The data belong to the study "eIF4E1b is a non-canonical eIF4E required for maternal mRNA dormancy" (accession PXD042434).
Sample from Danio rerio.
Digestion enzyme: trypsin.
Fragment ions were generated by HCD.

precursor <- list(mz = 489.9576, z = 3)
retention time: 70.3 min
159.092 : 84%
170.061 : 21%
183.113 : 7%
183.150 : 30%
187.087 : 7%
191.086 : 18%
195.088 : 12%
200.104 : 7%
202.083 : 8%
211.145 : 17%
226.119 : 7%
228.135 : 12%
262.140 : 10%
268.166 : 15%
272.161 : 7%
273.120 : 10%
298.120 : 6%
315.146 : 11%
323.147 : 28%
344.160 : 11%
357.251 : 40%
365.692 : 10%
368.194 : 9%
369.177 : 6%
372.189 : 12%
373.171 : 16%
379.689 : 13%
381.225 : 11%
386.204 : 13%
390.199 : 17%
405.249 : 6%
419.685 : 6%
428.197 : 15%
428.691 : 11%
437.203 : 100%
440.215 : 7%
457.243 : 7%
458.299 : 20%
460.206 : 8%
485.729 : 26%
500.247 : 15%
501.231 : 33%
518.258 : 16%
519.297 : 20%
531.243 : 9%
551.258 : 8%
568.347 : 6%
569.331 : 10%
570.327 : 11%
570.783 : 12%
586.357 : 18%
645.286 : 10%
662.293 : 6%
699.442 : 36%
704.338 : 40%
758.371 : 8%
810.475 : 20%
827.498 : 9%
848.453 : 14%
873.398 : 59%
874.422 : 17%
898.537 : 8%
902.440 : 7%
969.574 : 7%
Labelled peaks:
357.251  y3 +PIK
458.299  y4 +T
586.357  y5 +Q
699.442  y6 +L
827.498  y7 +Q
898.537  y8 +A
969.574  y9 +A
228.135  b2 +LN
386.204  b4 +SA
570.327  b6 +LA
568.347  y5-18
569.331  y5-17
810.475  y7-17
405.249  y7-18^2
368.194  b4-18
369.177  b4-17
272.161  int SAL
273.120  int NSA
Candidates, best first:
1) LNSALAAQLQTPIK	0.99
Molecular formula: C65H114N18O20; Monoisotopic mass: 1466.8457 Da; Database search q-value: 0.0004; Protein: Vitellogenin 2 (vtg2, Q1MTC4); Protein's organism: Danio rerio; Measured neutral mass: 1466.851 Da; Residues whose order the peaks leave open: L1-N2, S3-A4, P12-K14